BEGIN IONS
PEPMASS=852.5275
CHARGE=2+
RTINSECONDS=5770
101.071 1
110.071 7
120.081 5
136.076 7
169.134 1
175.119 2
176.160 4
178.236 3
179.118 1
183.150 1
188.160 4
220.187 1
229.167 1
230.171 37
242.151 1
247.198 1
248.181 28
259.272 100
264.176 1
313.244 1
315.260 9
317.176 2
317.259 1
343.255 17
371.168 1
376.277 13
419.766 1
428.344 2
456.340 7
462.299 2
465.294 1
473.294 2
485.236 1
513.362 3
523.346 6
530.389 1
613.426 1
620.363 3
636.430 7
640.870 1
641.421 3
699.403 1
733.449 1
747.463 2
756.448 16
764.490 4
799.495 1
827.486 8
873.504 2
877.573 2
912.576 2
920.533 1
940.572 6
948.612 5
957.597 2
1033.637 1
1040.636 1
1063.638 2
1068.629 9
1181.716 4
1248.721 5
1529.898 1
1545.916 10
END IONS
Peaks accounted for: 101.071 imm Q; 120.081 imm F; 230.171 whole tag; 315.260 a1; 343.255 b1; 376.277 y1; 428.344 a2; 456.340 b2; 513.362 b3; 523.346 y2; 613.426 a4; 636.430 y3; 641.421 b4; 747.463 y4-NH3; 756.448 b5; 764.490 y4; 799.495 a6; 827.486 b6; 877.573 y5; 912.576 a7; 940.572 b7; 948.612 y6; 1040.636 a8; 1063.638 y7; 1068.629 b8; 1181.716 b9; 1248.721 y9
Likeliest peptide: [TMT6plex]-LIGQN[Deamidated]ALQLFK[TMT6plex] - 99%
PTMs: a TMT 6/10/11-plex tag on the N-terminus, deamidation on N5 and a TMT 6/10/11-plex tag on K11
Error: +1.0 ppm
Explained intensity: 47%
Bond coverage: 10 of 10
Protein: Methylthioribose-1-phosphate isomerase (mtnA, O31662)
Location: 141-151
Protein's organism: Bacillus subtilis
Observed mass: 1703.040 Da
Stretches of unproven order: none

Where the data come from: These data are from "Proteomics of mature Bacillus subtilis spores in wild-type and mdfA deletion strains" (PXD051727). The sample under study is from Bacillus subtilis PY79. Sample details: strain: PY79; material: mature spores; extract: high pH reversed-phase peptide fraction; fraction: 7. The protease here was trypsin. Tandem mass spectra were obtained on Orbitrap Fusion.